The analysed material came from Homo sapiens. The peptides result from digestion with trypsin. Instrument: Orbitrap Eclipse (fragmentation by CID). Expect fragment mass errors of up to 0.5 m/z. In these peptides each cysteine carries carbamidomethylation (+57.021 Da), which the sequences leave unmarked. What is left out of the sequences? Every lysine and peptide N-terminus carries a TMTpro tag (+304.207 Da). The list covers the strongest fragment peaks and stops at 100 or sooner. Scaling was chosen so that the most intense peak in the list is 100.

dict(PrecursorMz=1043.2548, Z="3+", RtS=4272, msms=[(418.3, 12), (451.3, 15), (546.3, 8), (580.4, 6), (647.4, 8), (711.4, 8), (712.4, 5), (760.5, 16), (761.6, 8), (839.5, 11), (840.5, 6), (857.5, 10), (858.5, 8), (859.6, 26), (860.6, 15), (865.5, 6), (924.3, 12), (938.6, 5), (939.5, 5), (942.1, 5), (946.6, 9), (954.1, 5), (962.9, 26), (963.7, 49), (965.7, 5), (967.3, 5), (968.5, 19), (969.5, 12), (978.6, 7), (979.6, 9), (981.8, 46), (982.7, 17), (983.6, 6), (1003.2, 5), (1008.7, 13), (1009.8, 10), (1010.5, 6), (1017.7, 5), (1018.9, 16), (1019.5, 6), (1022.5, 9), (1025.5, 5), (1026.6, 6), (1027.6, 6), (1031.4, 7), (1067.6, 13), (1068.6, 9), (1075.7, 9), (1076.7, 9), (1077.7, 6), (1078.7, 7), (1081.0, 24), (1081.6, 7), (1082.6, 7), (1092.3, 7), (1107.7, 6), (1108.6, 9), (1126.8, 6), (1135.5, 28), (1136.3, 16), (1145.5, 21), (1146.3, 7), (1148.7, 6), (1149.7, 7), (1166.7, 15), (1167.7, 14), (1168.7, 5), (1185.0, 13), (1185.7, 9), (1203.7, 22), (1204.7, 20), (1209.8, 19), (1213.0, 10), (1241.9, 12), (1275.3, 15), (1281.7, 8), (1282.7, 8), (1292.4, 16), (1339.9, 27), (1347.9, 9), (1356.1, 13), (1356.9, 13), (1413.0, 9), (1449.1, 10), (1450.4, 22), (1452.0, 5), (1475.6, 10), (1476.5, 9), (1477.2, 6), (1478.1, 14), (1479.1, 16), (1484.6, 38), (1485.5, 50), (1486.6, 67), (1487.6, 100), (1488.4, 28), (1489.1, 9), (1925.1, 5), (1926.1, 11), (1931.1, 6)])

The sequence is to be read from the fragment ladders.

For the precursor at m/z 1043.2548 in charge state 3+, the neutral mass is 3126.743 Da.

With water plus a proton (19.018) as the starting point, the y ladder from the C-terminus reads:
y1 451.3: +432.3 = K(+304.21)
y2 580.4: +129.1 = E
y3 711.4: +131.0 = M
y4 839.5: +128.1 = Q
y5 968.5: +129.0 = E
y6 1067.6: +99.1 = V
y7 1166.7: +99.1 = V
y8 1281.7: +115.0 = D
y(n) 1925.1: +643.4 = an unassigned stretch
Subtract the last y ion from the whole peptide (MH+): 1202.6 = an unassigned stretch

b series, read from the N-terminus, beginning at a proton (1.007):
b1 418.3: +417.3 = L/I with the terminal +304.21
b2 546.3: +128.0 = Q
b3 647.4: +101.1 = T
b4 760.5: +113.1 = L/I
b5 859.6: +99.1 = V
b6 946.6: +87.0 = S
b7 1075.7: +129.1 = E
b8 1203.7: +128.0 = Q

Sequence with mass gaps: LQTLVSEQ(643.4 Da)DVVEQMEK. Any L could be I.

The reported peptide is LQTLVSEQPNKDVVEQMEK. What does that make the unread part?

PNK[TMTpro] weighs 643.398, for the gap of 643.4.
Peptide mass: 3126.742 Da (calculated).

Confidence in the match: near certain
Annotation: y1 = 451.3, y2 = 580.4, y3 = 711.4, y4 = 839.5, y5 = 968.5, y6 = 1067.6, y7 = 1166.7, y8 = 1281.7, y9 2+ = 857.5, y11 = 1925.1, y11 2+ = 962.9, y15 2+ = 1185.0, y18 2+ = 1356.1, b1 = 418.3, b2 = 546.3, b3 = 647.4, b4 = 760.5, b5 = 859.6, b6 = 946.6, b7 = 1075.7, b8 = 1203.7, b11 2+ = 924.3, b12 2+ = 981.8, b14 2+ = 1081.0, b15 2+ = 1145.5, y7-H2O = 1148.7, y7-NH3 = 1149.7, y11-H2O 2+ = 954.1, b8-H2O = 1185.7, b9-H2O or y17-H2O 2+ = 1282.7, b4 iso1 = 761.6, y4 iso1 = 840.5, b5 iso1 = 860.6, y5 iso1 = 969.5, y6 iso1 = 1068.6, b8 iso1 = 1204.7